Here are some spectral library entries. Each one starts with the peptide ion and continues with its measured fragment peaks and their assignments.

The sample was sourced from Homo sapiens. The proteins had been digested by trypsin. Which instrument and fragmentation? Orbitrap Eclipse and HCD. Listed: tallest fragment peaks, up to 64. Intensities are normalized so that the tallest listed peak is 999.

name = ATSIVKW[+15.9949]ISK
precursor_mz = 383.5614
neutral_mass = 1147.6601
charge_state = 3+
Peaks
m/z=83.061; height=165 | m/z=84.045; height=125 | m/z=84.082; height=579; assignment=immonium K-NH3 | m/z=86.097; height=999; assignment=immonium L/I | m/z=100.076; height=558 | m/z=101.108; height=55; assignment=immonium K | m/z=102.056; height=103 | m/z=110.061; height=161 | m/z=110.072; height=81 | m/z=120.081; height=205 |
m/z=124.040; height=65 | m/z=127.087; height=213 | m/z=129.103; height=957; assignment=y1-H2O+ | m/z=130.087; height=216; assignment=y1-NH3+ | m/z=136.076; height=58 | m/z=141.066; height=323 | m/z=145.098; height=629; assignment=a2+ | m/z=147.113; height=338; assignment=y1+ | m/z=155.082; height=128; assignment=b2-H2O+ | m/z=159.077; height=471 |
m/z=161.092; height=115 | m/z=169.966; height=46 | m/z=171.077; height=57 | m/z=173.093; height=329; assignment=b2+ | m/z=173.129; height=961 | m/z=175.087; height=61 | m/z=185.165; height=96 | m/z=187.072; height=324 | m/z=189.087; height=101 | m/z=201.124; height=296 |
m/z=216.135; height=88; assignment=y2-H2O+ | m/z=219.113; height=54 | m/z=228.171; height=158 | m/z=234.145; height=316; assignment=y2+ | m/z=242.114; height=91; assignment=b3-H2O+ | m/z=260.198; height=78 | m/z=266.151; height=213; assignment=y4-H2O++ | m/z=270.160; height=106 | m/z=284.161; height=103; assignment=internal TSI-H2O | m/z=288.171; height=64 |
m/z=298.156; height=77 | m/z=302.151; height=52 | m/z=302.171; height=62; assignment=internal TSI | m/z=312.024; height=59 | m/z=316.167; height=56 | m/z=320.161; height=110 | m/z=347.230; height=129; assignment=y3+ | m/z=361.245; height=102 | m/z=388.738; height=127; assignment=y6++ | m/z=403.199; height=48; assignment=internal W[+15.9949]IS |
m/z=430.246; height=88; assignment=internal VKW[+15.9949] | m/z=445.280; height=54; assignment=y7++ | m/z=472.257; height=54 | m/z=488.796; height=206; assignment=y8++ | m/z=508.315; height=99 | m/z=531.294; height=269; assignment=y4-H2O+ | m/z=539.321; height=81; assignment=y9++ | m/z=543.330; height=81; assignment=internal IVKW[+15.9949] | m/z=549.304; height=117; assignment=y4+ | m/z=579.352; height=404 |
m/z=630.361; height=52 | m/z=677.399; height=277; assignment=y5+ | m/z=758.453; height=56; assignment=y6-H2O+ | m/z=776.468; height=371; assignment=y6+
Estimated probability: 90%

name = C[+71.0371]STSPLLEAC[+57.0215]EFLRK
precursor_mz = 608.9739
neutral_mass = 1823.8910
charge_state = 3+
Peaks
m/z=129.066; height=120 | m/z=129.103; height=415; assignment=y1-H2O+ | m/z=130.033; height=383 | m/z=130.087; height=140; assignment=y1-NH3+ | m/z=136.076; height=216 | m/z=147.059; height=664; assignment=a1+ | m/z=147.113; height=215; assignment=y1+ | m/z=157.061; height=294 | m/z=161.092; height=130 | m/z=167.056; height=123 |
m/z=171.077; height=161 | m/z=171.150; height=103 | m/z=175.120; height=158 | m/z=183.150; height=583; assignment=internal PL-CO | m/z=185.093; height=147; assignment=internal SP | m/z=187.108; height=127 | m/z=189.070; height=116 | m/z=191.082; height=131 | m/z=199.181; height=210; assignment=internal LL-CO | m/z=200.140; height=108; assignment=y3-NH3++ |
m/z=201.124; height=113 | m/z=205.065; height=103 | m/z=207.077; height=124 | m/z=211.145; height=550; assignment=internal PL | m/z=215.139; height=103; assignment=internal LE-CO | m/z=225.043; height=198 | m/z=225.088; height=144 | m/z=227.176; height=133; assignment=internal LL | m/z=234.091; height=443; assignment=a2+ | m/z=234.146; height=99 |
m/z=239.096; height=239 | m/z=243.135; height=135; assignment=internal LE | m/z=244.076; height=97; assignment=b2-H2O+ | m/z=262.086; height=285; assignment=b2+ | m/z=298.177; height=170; assignment=internal SPL | m/z=303.215; height=121; assignment=y2+ | m/z=312.120; height=220 | m/z=324.229; height=188; assignment=internal PLL | m/z=345.124; height=200; assignment=b3-H2O+ | m/z=347.136; height=208 |
m/z=355.071; height=154 | m/z=363.134; height=122; assignment=b3+ | m/z=416.299; height=123; assignment=y3+ | m/z=453.273; height=110; assignment=internal PLLE | m/z=462.243; height=129; assignment=y7++ | m/z=526.767; height=119; assignment=y8++ | m/z=563.368; height=273; assignment=y4+ | m/z=583.308; height=138; assignment=y9++ | m/z=660.304; height=153; assignment=b6+ | m/z=688.376; height=999; assignment=y11++ |
m/z=692.415; height=234; assignment=y5+ | m/z=731.892; height=274; assignment=y12++ | m/z=759.381; height=124 | m/z=782.416; height=193; assignment=y13++ | m/z=795.383; height=110 | m/z=825.932; height=113; assignment=y14++ | m/z=844.439; height=121 | m/z=852.441; height=496; assignment=y6+ | m/z=853.440; height=699 | m/z=923.479; height=779; assignment=y7+ |
m/z=1052.522; height=911; assignment=y8+ | m/z=1165.607; height=607; assignment=y9+ | m/z=1278.690; height=150; assignment=y10+ | m/z=1375.744; height=354; assignment=y11+
Estimated probability: 90%